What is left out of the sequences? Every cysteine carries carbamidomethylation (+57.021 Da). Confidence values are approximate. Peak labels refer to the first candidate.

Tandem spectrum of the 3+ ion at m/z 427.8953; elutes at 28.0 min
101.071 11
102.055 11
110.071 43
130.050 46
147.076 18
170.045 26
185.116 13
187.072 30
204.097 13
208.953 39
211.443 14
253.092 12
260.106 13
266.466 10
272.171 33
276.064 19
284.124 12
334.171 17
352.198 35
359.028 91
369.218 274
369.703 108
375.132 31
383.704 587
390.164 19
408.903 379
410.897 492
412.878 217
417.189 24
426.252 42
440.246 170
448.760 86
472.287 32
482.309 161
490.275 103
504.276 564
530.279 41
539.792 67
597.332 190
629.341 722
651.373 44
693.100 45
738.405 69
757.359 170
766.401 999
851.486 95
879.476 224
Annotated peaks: 147.08 = y1 | 204.10 = y2 | 417.19 = b3 | 530.28 = b4 | 629.34 = b5 | 766.40 = b6 | 383.70 = b6²⁺ | 879.48 = b7 | 440.25 = b7²⁺ | 504.28 = b8²⁺ | 539.79 = b9²⁺ | 130.05 = y1-NH3 | 187.07 = y2-NH3 | 738.41 = a6 | 851.49 = a7 | 101.07 = imm Q | 102.06 = imm E | 110.07 = imm H
Peptide call: MREIVHLQAGQ (confidence 0.50); or MREIVHIQAGQ (confidence 0.50)
Precursor neutral mass: 1280.664 Da

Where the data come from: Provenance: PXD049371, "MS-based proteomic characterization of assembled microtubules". Sample organism: Bos taurus. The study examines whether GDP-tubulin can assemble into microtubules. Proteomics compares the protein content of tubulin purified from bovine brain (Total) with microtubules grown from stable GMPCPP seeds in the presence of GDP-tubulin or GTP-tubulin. Microtubules pelleted, depolymerized, seeds removed; supernatant or tubulin stacked in NuPAGE gel, in-gel trypsin digestion; nanoLC C18 60 min gradient, Q Exactive HF MS/MS. Recorded for this sample: material: assembled microtubules from brain tubulin; treatment: assembly with GDP-tubulin. Protease: trypsin. Measurements were performed with Q Exactive HF as the instrument.